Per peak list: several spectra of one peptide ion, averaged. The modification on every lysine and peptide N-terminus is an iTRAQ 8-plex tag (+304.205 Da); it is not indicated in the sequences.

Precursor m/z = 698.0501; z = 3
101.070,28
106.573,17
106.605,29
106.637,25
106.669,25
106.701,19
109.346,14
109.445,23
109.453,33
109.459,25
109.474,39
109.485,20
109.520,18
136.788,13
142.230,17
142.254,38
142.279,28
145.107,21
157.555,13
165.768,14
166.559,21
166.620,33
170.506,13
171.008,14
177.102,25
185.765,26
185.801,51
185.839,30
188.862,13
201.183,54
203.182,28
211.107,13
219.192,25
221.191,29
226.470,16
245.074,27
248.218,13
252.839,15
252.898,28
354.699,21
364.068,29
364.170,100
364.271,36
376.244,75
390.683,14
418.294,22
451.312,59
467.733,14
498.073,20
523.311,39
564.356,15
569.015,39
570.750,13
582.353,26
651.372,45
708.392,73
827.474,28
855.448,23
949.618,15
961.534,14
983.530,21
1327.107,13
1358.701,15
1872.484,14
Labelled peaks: 101.070 immonium Q, 376.244 b1, 451.312 y1, 523.311 b2, 582.353 y2, 651.372 b3, 708.392 b4, 855.448 b5, 983.530 b6
Best hit: AFQGFQVDEALMK, probability 99%
PTMs: only the fixed ones
Calculated monoisotopic mass: 2091.1284 Da
Share of listed intensity explained: 23%
Organism: Arabidopsis thaliana

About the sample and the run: The analysed material came from Arabidopsis thaliana. Which fragmentation method? HCD.